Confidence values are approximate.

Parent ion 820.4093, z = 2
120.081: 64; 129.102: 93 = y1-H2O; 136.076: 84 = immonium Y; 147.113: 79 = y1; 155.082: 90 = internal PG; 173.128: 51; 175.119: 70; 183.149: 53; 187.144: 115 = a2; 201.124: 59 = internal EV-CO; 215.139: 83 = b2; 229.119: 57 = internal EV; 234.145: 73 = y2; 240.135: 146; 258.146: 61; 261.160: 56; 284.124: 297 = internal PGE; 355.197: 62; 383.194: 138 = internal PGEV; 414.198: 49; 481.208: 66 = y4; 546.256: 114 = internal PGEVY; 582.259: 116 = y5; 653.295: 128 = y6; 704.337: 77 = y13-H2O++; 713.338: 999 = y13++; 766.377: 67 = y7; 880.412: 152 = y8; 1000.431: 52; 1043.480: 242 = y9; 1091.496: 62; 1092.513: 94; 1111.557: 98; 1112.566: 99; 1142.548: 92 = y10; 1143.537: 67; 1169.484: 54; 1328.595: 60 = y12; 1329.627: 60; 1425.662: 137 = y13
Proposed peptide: LTPGEVYNLATC(+57.02)SSK
Certainty: secure, 99%
Lower-ranked matches: -
Modifications: carbamidomethylation on C12; Molecular formula: C70H114N18O25S; Share of listed intensity explained: 74%; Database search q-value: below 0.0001; Protein match: Neuronal pentraxin-1 (Nptx1, Q62443); Location: 386-400; Observed mass: 1638.804 Da

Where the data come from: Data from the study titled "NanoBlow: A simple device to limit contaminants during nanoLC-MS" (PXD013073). Sample origin: Mus musculus. Proteins were digested with trypsin. Which instrument and fragmentation? Q Exactive and HCD.